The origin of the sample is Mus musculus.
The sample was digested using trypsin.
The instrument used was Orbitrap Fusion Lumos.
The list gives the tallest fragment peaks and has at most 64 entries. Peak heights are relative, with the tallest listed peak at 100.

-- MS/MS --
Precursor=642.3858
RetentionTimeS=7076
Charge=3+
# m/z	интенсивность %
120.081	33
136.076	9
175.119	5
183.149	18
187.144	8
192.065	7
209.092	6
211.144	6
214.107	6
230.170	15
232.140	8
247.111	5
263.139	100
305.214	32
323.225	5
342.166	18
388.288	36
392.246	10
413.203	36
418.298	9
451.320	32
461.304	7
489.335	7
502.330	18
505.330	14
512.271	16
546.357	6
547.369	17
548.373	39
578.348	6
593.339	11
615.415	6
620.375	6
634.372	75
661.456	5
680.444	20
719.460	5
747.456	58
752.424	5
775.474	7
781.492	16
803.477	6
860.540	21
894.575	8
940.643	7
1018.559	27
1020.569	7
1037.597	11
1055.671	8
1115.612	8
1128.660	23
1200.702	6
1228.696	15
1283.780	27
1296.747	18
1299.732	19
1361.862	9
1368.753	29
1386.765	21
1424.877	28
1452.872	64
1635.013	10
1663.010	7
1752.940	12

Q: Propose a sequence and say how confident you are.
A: (+304.21)-SLEILC(+57.02)K(+304.21)PIPF (near certain, 99%)

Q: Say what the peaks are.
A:
* 263.139 = y2+
* 634.372 = b3+
* 1452.872 = b7+
* 747.456 = b4+
* 120.081 = Imm-F
* 305.214 = whole tag
* 1424.877 = a7+
* 860.540 = b5+
* 505.330 = b2+
* 1635.013 = a9+
* 392.246 = b1+
* 1663.010 = b9+
* 1020.569 = b6+
* 803.477 = LC(+57.02)K(+304.21)P internal
* 719.460 = a4+

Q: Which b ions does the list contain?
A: b1, b2, b3, b4, b5, b6, b7 and b9.

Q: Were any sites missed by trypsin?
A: No.

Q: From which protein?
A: Large ribosomal subunit protein uL15m (Mrpl15, Q9CPR5), residues 182 to 192.